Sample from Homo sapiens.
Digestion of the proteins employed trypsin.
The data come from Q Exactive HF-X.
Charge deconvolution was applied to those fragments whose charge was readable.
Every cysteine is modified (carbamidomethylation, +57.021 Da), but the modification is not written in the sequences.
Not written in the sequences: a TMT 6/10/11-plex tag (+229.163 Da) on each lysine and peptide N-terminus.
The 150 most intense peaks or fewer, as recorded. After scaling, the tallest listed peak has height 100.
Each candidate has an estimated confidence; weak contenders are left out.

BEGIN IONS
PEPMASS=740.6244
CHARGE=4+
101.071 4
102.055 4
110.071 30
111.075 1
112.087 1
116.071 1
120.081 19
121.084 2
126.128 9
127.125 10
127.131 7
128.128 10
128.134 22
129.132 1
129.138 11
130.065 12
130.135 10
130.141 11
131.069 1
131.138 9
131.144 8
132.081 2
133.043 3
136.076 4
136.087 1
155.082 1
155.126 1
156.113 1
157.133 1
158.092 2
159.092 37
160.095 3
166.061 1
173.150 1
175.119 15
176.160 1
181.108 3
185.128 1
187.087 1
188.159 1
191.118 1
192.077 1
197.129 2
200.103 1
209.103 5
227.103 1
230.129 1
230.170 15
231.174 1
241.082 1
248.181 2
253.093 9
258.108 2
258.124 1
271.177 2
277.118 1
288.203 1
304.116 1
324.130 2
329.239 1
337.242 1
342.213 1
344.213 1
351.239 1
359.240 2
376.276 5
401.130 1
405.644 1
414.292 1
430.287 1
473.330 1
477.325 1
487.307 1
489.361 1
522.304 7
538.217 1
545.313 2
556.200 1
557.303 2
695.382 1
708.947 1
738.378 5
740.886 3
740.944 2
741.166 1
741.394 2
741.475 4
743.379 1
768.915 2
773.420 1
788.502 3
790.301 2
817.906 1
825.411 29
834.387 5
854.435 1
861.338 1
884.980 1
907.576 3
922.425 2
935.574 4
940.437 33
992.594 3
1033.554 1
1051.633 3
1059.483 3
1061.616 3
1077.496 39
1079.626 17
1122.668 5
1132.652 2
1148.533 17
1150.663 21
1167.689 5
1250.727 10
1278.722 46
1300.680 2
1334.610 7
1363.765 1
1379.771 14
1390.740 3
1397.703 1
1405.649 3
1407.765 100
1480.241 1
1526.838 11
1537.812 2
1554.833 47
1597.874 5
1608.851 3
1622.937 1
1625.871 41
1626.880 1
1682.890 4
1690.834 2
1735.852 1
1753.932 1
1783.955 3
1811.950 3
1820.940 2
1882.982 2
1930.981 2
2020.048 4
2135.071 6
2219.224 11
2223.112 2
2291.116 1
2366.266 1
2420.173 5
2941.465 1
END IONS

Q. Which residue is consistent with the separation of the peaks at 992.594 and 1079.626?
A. The separation is 87.032, consistent with serine (S) at residue mass 87.032.

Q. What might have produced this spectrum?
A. NKSFGSAQEFAWAHDSSEYAIR, very strong, 99%

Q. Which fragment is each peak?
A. 175.12 (y1), 288.20 (y2), 359.24 (y3), 522.30 (y4), 738.38 (y6), 825.41 (y7), 940.44 (y8), 1077.50 (y9), 1148.53 (y10), 1334.61 (y11), 1405.65 (y12), 344.21 (b1), 351.24 (b2 2+), 788.50 (b3), 935.57 (b4), 992.59 (b5), 1079.63 (b6), 1150.66 (b7), 1278.72 (b8), 1407.77 (b9), 1554.83 (b10), 1625.87 (b11), 1811.95 (b12), 1882.98 (b13), 2020.05 (b14), 2135.07 (b15), 158.09 (y1-NH3), 271.18 (y2-NH3), 342.21 (y3-NH3), 922.43 (y8-H2O), 1059.48 (y9-H2O), 1061.62 (b6-H2O), 1132.65 (b7-H2O), 1390.74 (b9-NH3), 695.38 (b9-H2O 2+), 1537.81 (b10-NH3), 768.92 (b10-H2O 2+), 1608.85 (b11-NH3), 2291.12 (b17-H2O), 2420.17 (b18-H2O), 907.58 (a4), 1051.63 (a6), 1122.67 (a7), 1250.73 (a8), 1379.77 (a9), 1526.84 (a10), 1597.87 (a11), 1783.96 (a12), 1480.24 (precursor 2+), 157.13 (int AI-CO), 181.11 (int AH-CO), 185.13 (int AI), 200.10 (int AQ), 209.10 (int AH), 230.13 (int AW-CO), 253.09 (int HD), 258.11 (int QE), 258.12 (int AW), 277.12 (int EF), 304.12 (int SSE), 324.13 (int AHD), 101.07 (Q immonium), 102.06 (E immonium), 110.07 (H immonium), 112.09 (R-NH3 immonium), 120.08 (F immonium), 136.08 (Y immonium), 159.09 (W immonium), 230.17 (whole tag), 126.13 (reporter), 127.13 (reporter), 127.13 (reporter), 128.13 (reporter), 128.13 (reporter), 129.13 (reporter), 129.14 (reporter), 130.14 (reporter), 130.14 (reporter), 131.14 (reporter), 131.14 (reporter), 111.08 (H immonium M+1), 121.08 (F immonium M+1), 160.10 (W immonium M+1), 231.17 (whole tag M+1), 1626.88 (b11 M+1)

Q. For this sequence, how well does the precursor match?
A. The calculated m/z comes out at 740.6239, for an error of +0.6 ppm.

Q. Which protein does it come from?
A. Coatomer subunit beta' (COPB2, P35606), residues 385 to 406.